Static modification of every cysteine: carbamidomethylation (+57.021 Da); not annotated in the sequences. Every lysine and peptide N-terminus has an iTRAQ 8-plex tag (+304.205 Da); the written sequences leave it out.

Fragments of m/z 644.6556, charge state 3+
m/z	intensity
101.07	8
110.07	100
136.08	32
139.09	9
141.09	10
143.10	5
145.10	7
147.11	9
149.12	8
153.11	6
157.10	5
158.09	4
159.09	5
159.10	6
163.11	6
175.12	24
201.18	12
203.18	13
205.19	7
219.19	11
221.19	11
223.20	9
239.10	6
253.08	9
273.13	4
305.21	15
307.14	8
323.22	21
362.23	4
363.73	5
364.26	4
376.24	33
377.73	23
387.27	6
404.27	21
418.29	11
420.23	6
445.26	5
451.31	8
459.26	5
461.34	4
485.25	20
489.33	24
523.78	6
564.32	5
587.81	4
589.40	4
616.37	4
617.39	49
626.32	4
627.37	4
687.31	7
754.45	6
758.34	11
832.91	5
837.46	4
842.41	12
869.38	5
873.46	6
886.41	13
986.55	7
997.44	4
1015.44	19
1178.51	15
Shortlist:
1. AIQHYEQASDYFR	near certain
Elemental formula: C80[13C]7H126N23[15N]O26; Calculated monoisotopic mass: 1930.9480 Da; Matched intensity: 57%; Bonds covered: 10 of 12; Precursor neutral mass: 1930.945 Da; Order taken from the database: S9-D10, Y11-F12
Assignments:
Imm-Q: 101.07
Imm-H: 110.07
Imm-Y: 136.08
y1-NH3: 158.09
y1: 175.12
b1: 376.24
b4(2+): 377.73
b5(2+): 459.26
a2: 461.34
y3: 485.25
b2: 489.33
b6(2+): 523.78
b7(2+): 587.81
a3: 589.40
b3: 617.39
y5: 687.31
b4: 754.45
y6: 758.34
y7-NH3: 869.38
y7: 886.41
y8-H2O: 997.44
y8: 1015.44
y9: 1178.51

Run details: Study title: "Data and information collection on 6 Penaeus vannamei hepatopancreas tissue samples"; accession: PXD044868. This sample is of Penaeus vannamei origin. Sample details: material: hepatopancreas; treatment: white spot syndrome virus infection; time: 12 h post infection. Digestion of the proteins employed trypsin. Mass spectrometer used: Q Exactive HF.